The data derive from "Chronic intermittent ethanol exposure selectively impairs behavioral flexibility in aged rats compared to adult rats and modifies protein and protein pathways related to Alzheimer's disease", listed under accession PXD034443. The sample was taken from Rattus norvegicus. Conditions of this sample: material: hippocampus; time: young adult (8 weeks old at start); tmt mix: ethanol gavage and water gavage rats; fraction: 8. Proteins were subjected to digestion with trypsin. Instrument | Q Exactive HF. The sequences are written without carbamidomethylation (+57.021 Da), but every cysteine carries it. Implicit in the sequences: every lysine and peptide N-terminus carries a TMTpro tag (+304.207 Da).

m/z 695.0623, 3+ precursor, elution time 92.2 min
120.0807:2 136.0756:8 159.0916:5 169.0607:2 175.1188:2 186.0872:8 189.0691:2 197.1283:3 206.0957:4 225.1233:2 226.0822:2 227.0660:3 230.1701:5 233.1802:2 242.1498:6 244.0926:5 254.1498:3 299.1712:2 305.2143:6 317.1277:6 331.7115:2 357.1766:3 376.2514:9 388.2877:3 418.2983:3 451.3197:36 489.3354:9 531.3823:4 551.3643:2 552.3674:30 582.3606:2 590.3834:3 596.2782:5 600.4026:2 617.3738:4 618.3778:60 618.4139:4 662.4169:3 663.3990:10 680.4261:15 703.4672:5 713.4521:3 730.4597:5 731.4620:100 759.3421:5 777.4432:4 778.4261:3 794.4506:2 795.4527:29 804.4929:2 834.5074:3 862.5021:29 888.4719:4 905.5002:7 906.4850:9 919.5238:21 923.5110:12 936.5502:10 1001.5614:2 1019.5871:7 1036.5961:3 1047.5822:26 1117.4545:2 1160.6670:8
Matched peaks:
- b4, 731.4620
- b3, 618.3778
- y1, 451.3197
- y2, 552.3674
- y4, 795.4527
- b5, 862.5021
- b7, 1047.5822
- b6, 919.5238
- y3, 680.4261
- y5, 923.5110
- y3-NH3, 663.3990
- b2, 489.3354
- b1, 376.2514
- y5-NH3, 906.4850
- GQ internal, 186.0872
- b8, 1160.6670
- a7, 1019.5871
- y5-H2O, 905.5002
- cleaved tag, 305.2143
- MGQ internal, 317.1277
- QL internal, 242.1498
- QD internal, 244.0926
- a4, 703.4672
- y4-H2O, 777.4432
- y6, 1036.5961
- b4-H2O, 713.4521
- y3-H2O, 662.4169
- LQD internal, 357.1766
- a3, 590.3834
- a5, 834.5074
- y4-NH3, 778.4261
- MG internal, 189.0691
- GQL internal, 299.1712
- y3-H2O²⁺, 331.7115
Possible peptides: {"ALELMGQLQDQTK": "very high, 99%"}
Elemental formula: C78[13C]14H157N19[15N]4O28S
Precursor mass error: +0.5 ppm
Matched intensity: 82%
Further peaks fit a co-eluting peptide: LISWYDNEYGYSNR [z=3] - y1 175.1188, b2 531.3823, y5 596.2782, b3 618.4139, y6 759.3421, b4 804.4929, y9 1117.4545